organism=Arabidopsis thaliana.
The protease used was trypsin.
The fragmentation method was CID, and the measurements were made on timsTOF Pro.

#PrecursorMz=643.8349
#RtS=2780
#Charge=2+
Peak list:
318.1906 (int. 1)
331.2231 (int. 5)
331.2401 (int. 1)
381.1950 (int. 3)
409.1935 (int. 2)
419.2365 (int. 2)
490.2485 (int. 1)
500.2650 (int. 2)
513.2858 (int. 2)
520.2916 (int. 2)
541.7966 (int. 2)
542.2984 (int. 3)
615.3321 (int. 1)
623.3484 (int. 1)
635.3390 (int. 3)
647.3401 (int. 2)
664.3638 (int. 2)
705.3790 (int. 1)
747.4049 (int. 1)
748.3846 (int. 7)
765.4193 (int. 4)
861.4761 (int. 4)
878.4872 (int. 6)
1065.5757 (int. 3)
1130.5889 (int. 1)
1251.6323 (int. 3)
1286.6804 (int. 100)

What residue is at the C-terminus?
R (arginine).

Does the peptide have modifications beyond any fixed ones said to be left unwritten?
Nope.

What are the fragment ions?
- y2+ +RR, 331.2231
- y5+ +FAD, 664.3638
- y6+ +T, 765.4193
- y7+ +I, 878.4872
- y8++ +F, 513.2858
- y9++ +G, 541.7966
- y10++ +F, 615.3321
- b4+, 409.1935
- y4-NH3+, 500.2650
- y5-NH3+, 647.3401
- y6-H2O+, 747.4049
- y6-NH3+, 748.3846
- y7-NH3+, 861.4761
- a4+, 381.1950
- parent+, 1286.6804
- y9++ isotope, 542.2984

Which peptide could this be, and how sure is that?
GFGFITFADRR (confident)

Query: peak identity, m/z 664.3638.
m/z 664.3638, ion y5+, the last 5 residues (FADRR), charge 1+.

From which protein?
Glycine-rich RNA-binding protein RZ1C (RZ1C, Q8RWN5), residues 49 to 59; the same sequence is also encoded elsewhere (other genes: 1).